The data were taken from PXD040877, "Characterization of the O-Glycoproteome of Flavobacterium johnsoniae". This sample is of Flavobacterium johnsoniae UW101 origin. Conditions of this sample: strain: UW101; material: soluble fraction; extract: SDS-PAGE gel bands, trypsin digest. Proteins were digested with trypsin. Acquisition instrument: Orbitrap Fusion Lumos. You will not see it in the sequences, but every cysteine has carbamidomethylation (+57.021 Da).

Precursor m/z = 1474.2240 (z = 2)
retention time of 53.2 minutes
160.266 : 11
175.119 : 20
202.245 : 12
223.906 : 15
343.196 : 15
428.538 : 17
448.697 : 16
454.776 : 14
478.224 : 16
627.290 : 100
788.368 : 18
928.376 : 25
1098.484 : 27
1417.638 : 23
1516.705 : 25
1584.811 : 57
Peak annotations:
ion	m/z
y1 +R	175.119
y5	627.290
y8 +GEN(deam)	928.376
y10 +GI	1098.484
y13 +FTA	1417.638
y14 +V	1516.705
internal TAGI	343.196
Possible sequences:
- TIGSYAAALNGLDAIVFTAGIGEN(deam)SSFMR (0.60)
Precursor neutral mass: 2946.433 Da